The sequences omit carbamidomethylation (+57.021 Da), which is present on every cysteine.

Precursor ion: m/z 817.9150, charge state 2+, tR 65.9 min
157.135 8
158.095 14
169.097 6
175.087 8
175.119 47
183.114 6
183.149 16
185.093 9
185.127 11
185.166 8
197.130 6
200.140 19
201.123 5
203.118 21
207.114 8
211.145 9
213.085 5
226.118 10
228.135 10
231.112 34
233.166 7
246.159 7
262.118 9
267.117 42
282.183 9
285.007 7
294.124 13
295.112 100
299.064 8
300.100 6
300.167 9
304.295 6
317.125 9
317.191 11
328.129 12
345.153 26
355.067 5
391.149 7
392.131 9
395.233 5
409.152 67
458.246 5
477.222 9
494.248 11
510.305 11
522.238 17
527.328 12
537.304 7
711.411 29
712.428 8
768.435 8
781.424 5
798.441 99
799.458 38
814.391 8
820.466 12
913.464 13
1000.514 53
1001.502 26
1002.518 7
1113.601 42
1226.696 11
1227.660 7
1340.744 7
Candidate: M[Oxidation]FNIISDSPSPIAAR
Confidence: very strong
Modified residues: oxidation on M1
Calculated mass: 1633.8134 Da
Precursor error: +1.3 ppm
Share of listed intensity explained: 72%
Backbone bonds with an ion: 11 of 14
Organism: Homo sapiens
Precursor neutral mass: 1633.815 Da
What each peak is:
175.119 y1
246.159 y2
317.191 y3
527.328 y5
711.411 y7
798.441 y8
913.464 y9
1000.514 y10
1113.601 y11
1226.696 y12
295.112 b2
409.152 b3
522.238 b4
158.095 y1-NH3
300.167 y3-NH3
510.305 y5-NH3
781.424 y8-NH3
231.112 b2-CH4SO
345.153 b3-CH4SO
391.149 b3-H2O
392.131 b3-NH3
267.117 a2
157.135 internal IA-CO
183.114 internal IS-H2O
183.149 internal PI-CO
185.093 internal SP
185.127 internal IA
200.140 internal NI-CO
201.123 internal IS
211.145 internal PI
228.135 internal NI
262.118 internal FN
282.183 internal PIA
537.304 internal PSPIAA

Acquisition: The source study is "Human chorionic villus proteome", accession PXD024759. The sample comes from Homo sapiens. Experimental condition: material: chorionic villus. Digestion was done with trypsin. Acquisition was done on Q Exactive.